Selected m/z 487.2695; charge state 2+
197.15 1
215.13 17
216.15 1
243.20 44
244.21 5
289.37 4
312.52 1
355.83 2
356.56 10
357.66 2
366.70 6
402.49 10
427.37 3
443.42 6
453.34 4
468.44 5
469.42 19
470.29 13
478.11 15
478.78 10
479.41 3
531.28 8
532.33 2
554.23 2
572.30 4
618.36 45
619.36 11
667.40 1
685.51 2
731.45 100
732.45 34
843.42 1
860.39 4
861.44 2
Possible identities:
1. IEISELNR, 95%
Monoisotopic mass: 972.5240 Da
Intensity explained: 81%
Bond coverage: 6 of 7
Precursor neutral mass: 972.524 Da
Residues whose order the peaks leave open: N7-R8
Explained peaks:
- 289.37: y2
- 402.49: y3
- 531.28: y4
- 618.36: y5
- 731.45: y6
- 860.39: y7
- 243.20: b2
- 356.56: b3
- 443.42: b4
- 572.30: b5
- 685.51: b6
- 667.40: b6-H2O
- 215.13: a2
- 478.11: precursor-H2O²⁺
- 357.66: b3 isotope
- 532.33: y4 isotope
- 619.36: y5 isotope
- 732.45: y6 isotope
- 861.44: y7 isotope

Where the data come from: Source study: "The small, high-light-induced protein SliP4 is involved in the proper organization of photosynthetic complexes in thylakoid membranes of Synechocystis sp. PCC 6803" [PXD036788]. Taxonomy: Synechocystis sp. PCC 6803. Cleaved with trypsin. Which instrument? LTQ Orbitrap Velos. Fragment masses are of low resolution, good to about 0.5 m/z.